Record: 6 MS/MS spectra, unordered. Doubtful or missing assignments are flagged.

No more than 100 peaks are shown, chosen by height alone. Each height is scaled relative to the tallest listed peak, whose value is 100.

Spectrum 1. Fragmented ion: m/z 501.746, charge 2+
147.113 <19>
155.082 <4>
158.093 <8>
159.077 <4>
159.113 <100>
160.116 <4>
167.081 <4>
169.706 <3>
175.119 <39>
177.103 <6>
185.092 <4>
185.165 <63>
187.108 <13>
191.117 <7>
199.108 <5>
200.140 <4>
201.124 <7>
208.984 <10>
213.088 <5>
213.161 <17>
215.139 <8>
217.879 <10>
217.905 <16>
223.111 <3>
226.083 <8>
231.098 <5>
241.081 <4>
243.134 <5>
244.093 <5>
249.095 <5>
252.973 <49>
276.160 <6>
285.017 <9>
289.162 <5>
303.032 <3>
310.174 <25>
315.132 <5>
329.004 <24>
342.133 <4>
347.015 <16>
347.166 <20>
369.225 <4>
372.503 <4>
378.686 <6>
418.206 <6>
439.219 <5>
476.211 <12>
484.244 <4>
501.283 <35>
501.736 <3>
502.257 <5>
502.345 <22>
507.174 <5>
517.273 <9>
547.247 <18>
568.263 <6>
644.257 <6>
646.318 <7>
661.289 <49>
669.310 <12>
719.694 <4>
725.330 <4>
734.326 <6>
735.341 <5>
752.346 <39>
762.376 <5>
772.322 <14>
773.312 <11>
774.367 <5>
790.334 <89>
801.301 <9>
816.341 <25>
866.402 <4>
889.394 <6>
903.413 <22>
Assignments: y1 = 175.119 | y3 = 289.162 | y4 = 418.206 | y5 = 517.273 | y6 = 646.318 | y7 = 774.367 | y8 = 889.394 | y1-NH3 = 158.093 | y7-H2O^2+ = 378.686 | b5-NH3 = 568.263 | a2 = 201.124
Ranking:
1) LDQEVEGGR (very likely)
Mods: none
Theoretical neutral mass: 1001.4778 Da
Backbone bonds with an ion: 7 of 8
From protein: Dedicator of cytokinesis protein 5 (DOCK5, Q9H7D0)
Residues: 1155-1163

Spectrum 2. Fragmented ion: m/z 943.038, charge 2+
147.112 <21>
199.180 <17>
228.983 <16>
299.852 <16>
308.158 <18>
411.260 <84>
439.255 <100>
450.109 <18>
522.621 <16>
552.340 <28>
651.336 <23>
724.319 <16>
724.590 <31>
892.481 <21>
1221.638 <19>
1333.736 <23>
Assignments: y1 = 147.112 | y5 = 651.336 | y7 = 892.481 | y11 = 1333.736 | b4 = 439.255 | b5 = 552.340 | b3-H2O = 308.158 | a4 = 411.260
Ranking:
1) (pyro)-QTLILLTNLLQEEFVK (very likely)
Mods: cyclisation to pyroglutamate on the N-terminus
Theoretical neutral mass: 1884.0608 Da
Backbone bonds with an ion: 5 of 15
From protein: Condensin-2 complex subunit D3 (NCAPD3, P42695)
Residues: 997-1012

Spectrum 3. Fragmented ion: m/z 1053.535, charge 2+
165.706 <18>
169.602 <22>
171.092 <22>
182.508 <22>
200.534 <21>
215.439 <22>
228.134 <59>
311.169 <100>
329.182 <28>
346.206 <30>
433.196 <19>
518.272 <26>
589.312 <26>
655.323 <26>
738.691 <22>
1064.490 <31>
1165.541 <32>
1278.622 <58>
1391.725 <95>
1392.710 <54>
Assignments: y12 = 1391.725 | b2 = 228.134
Ranking:
1) VQC[+71.0371]QNALVIMKTGTQNMR (toss-up)

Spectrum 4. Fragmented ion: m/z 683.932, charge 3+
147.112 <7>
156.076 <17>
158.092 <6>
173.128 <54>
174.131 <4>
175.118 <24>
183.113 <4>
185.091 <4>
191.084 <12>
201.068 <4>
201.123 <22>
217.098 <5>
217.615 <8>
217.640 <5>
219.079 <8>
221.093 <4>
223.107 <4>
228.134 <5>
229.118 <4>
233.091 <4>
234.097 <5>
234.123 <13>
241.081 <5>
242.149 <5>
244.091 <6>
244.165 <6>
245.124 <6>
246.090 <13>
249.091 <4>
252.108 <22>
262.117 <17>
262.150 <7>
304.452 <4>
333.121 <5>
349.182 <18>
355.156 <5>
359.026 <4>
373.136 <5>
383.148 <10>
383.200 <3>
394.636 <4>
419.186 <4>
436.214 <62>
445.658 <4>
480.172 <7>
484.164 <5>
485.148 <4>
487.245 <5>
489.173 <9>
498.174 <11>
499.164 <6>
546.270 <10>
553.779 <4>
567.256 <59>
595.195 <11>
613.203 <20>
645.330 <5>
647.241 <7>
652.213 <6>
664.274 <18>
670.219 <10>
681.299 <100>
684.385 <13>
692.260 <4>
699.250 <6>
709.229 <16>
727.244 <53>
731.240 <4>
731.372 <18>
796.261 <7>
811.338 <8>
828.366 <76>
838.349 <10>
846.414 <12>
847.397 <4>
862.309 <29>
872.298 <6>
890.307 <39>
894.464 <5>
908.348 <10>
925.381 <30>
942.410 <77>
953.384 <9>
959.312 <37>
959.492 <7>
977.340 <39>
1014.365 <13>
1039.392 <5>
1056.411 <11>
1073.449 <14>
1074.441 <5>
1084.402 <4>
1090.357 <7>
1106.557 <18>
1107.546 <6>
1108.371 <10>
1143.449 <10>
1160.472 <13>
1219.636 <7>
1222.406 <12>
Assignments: y1 = 175.118 | y2 = 262.150 | y3 = 349.182 | y4 = 436.214 | y5 = 567.256 | y6 = 681.299 | y7 = 828.366 | y8 = 942.410 | y9 = 1073.449 | y10 = 1160.472 | b3 = 252.108 | b4 = 383.148 | b5 = 498.174 | b6 = 613.203 | b7 = 670.219 | b8 = 727.244 | b9 = 890.307 | b9^2+ = 445.658 | b10 = 977.340 | b10^2+ = 489.173 | b11 = 1108.371 | y1-NH3 = 158.092 | y2-NH3 = 245.124 | y4-NH3 = 419.186 | y6-NH3 = 664.274 | y7-NH3 = 811.338 | y8-NH3 = 925.381 | y9-NH3 = 1056.411 | y10-NH3 = 1143.449 | b3-H2O = 234.097 | b6-H2O = 595.195 | b7-H2O = 652.213 | b8-H2O = 709.229 | b9-H2O = 872.298 | b11-H2O = 1090.357 | a4 = 355.156 | a8 = 699.250 | a9 = 862.309 | internal SM-CO = 191.084 | internal SM-H2O = 201.068 | internal SM = 219.079 | internal GY = 221.093 | internal NF-CO = 234.123 | internal MN = 246.090 | internal NF = 262.117 | internal SMN = 333.121
Ranking:
1) GGHMDDGGYSMNFNMSSSR (near certain)
Mods: none
Theoretical neutral mass: 2048.7775 Da
Backbone bonds with an ion: 16 of 18

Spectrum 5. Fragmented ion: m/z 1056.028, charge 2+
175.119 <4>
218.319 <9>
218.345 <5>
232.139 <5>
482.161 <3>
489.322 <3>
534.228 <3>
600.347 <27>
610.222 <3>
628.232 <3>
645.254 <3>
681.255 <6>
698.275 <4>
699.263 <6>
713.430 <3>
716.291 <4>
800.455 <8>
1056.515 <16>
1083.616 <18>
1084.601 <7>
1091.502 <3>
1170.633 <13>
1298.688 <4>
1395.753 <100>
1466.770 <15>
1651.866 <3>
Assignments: y1 = 175.119 | y2 = 232.139 | y6 = 600.347 | y7 = 713.430 | y8 = 800.455 | y11 = 1083.616 | y12 = 1170.633 | y14 = 1298.688 | y15 = 1395.753 | y16 = 1466.770 | y18 = 1651.866 | b8 = 645.254 | b9 = 716.291 | b8-NH3 = 628.232 | b9-H2O = 698.275 | b9-NH3 = 699.263
Ranking:
1) SGSNGGGQAPGASPSVSLPASLGR (very likely)
Mods: none
Theoretical neutral mass: 2110.0403 Da
Backbone bonds with an ion: 11 of 23
From protein: Coilin (COIL, P38432)
Residues: 370-393

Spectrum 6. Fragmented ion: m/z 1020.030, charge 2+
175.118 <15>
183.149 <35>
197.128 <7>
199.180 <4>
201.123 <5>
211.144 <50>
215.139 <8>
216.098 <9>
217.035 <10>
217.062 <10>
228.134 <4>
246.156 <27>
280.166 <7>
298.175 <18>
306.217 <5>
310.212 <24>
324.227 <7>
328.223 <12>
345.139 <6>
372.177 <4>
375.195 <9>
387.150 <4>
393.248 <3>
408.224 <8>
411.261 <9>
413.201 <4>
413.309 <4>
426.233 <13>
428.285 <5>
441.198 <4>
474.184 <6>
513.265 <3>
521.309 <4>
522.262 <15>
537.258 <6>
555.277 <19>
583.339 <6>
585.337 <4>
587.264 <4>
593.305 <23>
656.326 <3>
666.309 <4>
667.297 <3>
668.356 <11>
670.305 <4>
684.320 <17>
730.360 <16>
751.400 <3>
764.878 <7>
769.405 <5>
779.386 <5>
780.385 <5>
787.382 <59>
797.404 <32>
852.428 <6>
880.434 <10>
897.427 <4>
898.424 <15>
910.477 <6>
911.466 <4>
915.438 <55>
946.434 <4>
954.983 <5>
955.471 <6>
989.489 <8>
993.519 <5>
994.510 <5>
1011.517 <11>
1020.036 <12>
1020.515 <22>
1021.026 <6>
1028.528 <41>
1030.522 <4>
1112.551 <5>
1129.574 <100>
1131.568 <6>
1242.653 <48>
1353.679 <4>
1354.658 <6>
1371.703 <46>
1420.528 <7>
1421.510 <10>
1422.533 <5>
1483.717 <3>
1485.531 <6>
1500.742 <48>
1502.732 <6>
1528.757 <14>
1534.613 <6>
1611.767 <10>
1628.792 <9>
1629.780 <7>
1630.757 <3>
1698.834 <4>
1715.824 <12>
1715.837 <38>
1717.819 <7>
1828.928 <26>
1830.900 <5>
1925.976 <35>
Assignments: y1 = 175.118 | y2 = 246.156 | y3 = 375.195 | y4 = 522.262 | y5 = 593.305 | y6 = 730.360 | y7 = 787.382 | y8 = 915.438 | y9 = 1028.528 | y10 = 1129.574 | y11 = 1242.653 | y12 = 1371.703 | y13 = 1500.742 | y14 = 1628.792 | y15 = 1715.837 | y16 = 1828.928 | y17 = 1925.976 | b2 = 211.144 | b3 = 324.227 | b4 = 411.261 | b6 = 668.356 | b7 = 797.404 | b8 = 910.477 | b9 = 1011.517 | y8-H2O = 897.427 | y8-NH3 = 898.424 | y10-NH3 = 1112.551 | y12-H2O = 1353.679 | y12-NH3 = 1354.658 | y13-NH3 = 1483.717 | y14-NH3 = 1611.767 | y15-NH3 = 1698.834 | y17-NH3^2+ = 954.983 | b3-H2O = 306.217 | b4-H2O = 393.248 | b5-H2O = 521.309 | b7-H2O = 779.386 | b7-NH3 = 780.385 | b9-H2O = 993.519 | b9-NH3 = 994.510 | a2 = 183.149 | a7 = 769.405 | prec^2+ = 1020.036 | internal IT-H2O = 197.128 | internal LS = 201.123 | internal IT = 215.139 | internal SQ = 216.098 | internal PLS-H2O = 280.166 | internal PLS = 298.175 | internal ITL-H2O = 310.212 | internal ITL = 328.223 | internal SQE = 345.139 | internal EEI = 372.177 | internal QEE = 387.150 | internal PLSQ = 426.233 | internal SQEE = 474.184 | internal PLSQE = 555.277 | internal PLSQEE = 684.320
Ranking:
1) IPLSQEEITLQGHAFEAR (near certain)
Mods: none
Theoretical neutral mass: 2038.0484 Da
Backbone bonds with an ion: 17 of 17
From protein: Methylcrotonoyl-CoA carboxylase subunit alpha, mitochondrial (MCCC1, Q96RQ3)
Residues: 368-385

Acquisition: Organism(s): Homo sapiens. The study tests a T2A self-cleaving peptide and a non-cleavable mutant as matched controls for TurboID proximity labeling, so that the protein of interest is present in both experimental and control setups. It is applied to find interactors of the glucocorticoid receptor and the SARS-CoV-2 nucleocapsid and NSP7 proteins in doxycycline-inducible human cells. Cleaved with trypsin. Run on Q Exactive HF. Where isotope peaks gave a fragment's charge, it was converted to its singly charged m/z.